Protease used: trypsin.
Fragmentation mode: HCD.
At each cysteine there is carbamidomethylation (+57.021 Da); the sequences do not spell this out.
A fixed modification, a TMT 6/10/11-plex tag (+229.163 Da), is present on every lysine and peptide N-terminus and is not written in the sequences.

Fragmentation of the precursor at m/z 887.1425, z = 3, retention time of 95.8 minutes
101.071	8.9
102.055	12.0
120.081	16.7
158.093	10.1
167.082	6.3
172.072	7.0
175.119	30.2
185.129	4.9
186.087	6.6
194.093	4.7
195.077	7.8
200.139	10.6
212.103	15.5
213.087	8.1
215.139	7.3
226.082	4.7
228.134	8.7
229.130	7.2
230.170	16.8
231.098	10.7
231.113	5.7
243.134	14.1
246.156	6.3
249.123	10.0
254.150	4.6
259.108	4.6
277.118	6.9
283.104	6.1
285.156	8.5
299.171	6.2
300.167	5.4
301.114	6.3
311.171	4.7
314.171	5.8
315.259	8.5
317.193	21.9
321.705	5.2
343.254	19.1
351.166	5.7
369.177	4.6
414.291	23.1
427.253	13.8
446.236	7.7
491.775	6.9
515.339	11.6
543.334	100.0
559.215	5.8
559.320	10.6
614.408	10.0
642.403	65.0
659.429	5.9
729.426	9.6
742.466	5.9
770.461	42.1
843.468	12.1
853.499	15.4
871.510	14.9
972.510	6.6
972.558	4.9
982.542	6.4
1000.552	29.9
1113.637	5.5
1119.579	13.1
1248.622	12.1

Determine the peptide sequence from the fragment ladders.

Precursor record: m/z 887.1425 | charge 3+ | neutral mass 2658.406 Da.

y series read C-terminus first; origin at water plus a proton (19.018):
y1 175.119: +156.101 = R
y2 246.156: +71.037 = A
y3 317.193: +71.037 = A
y4 446.236: +129.043 = E
y5 559.320: +113.084 = L/I
y7 729.426: +170.106 = tentatively A + V, or G + L/I, order unknown
y8 843.468: +114.042 = N
y9 972.510: +129.042 = E
y10 1119.579: +147.069 = F
y11 1248.622: +129.043 = E
From the final y ion to the whole peptide (MH+): 1410.79 = a gap of unknown composition

The b series is read from the N-terminus and starts from a proton (1.007):
b1 343.254: +342.247 = L/I with the terminal +229.16
b2 414.291: +71.037 = A
b3 543.334: +129.043 = E
b4 642.403: +99.069 = V
b5 770.461: +128.058 = Q
b6 871.510: +101.049 = T
b7 1000.552: +129.042 = E
b8 1113.637: +113.085 = L/I

Given the precursor mass, the b ion at 1113.637 and the y ion at 1248.622 break bonds that are 298.16 apart: a gap of unknown composition

Putting the steps together: LAEVQTEL<gap 298.16>EFEN<gap 170.106>LEAAR. This is not a full sequence. Leu and Ile weigh the same, so both are written L.

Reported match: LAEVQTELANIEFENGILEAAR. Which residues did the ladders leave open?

- ANI: calculated 298.164, observed 298.16
- GI: calculated 170.106, observed 170.106
Peptide mass: 2658.407 Da (calculated).

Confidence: 99%
What each peak is: [(543.334, "b3"), (642.403, "b4"), (770.461, "b5"), (175.119, "y1"), (1000.552, "b7"), (414.291, "b2"), (317.193, "y3"), (343.254, "b1"), (230.170, "cleaved tag"), (120.081, "F immonium"), (853.499, "b6-18"), (871.510, "b6"), (243.134, "EL internal"), (427.253, "ILEA internal"), (1119.579, "y10"), (1248.622, "y11"), (843.468, "y8"), (102.055, "E immonium"), (515.339, "a3"), (231.098, "TE internal"), (200.139, "VQ-28 internal"), (559.320, "y5"), (158.093, "y1-17"), (614.408, "a4"), (249.123, "EF-28 internal"), (729.426, "y7"), (101.071, "Q immonium"), (228.134, "VQ internal"), (285.156, "NGI internal"), (315.259, "a1"), (213.087, "TE-18 internal"), (446.236, "y4"), (215.139, "EL-28 internal"), (229.130, "y2-17"), (172.072, "NG internal"), (277.118, "EF internal"), (186.087, "AN internal"), (972.510, "y9"), (982.542, "b7-18"), (246.156, "y2"), (301.114, "ENG internal"), (299.171, "LAN internal"), (283.104, "ENG-18 internal"), (742.466, "a5"), (314.171, "ELA internal"), (1113.637, "b8"), (300.167, "y3-17"), (972.558, "a7"), (185.129, "LA internal"), (259.108, "EF-18 internal")]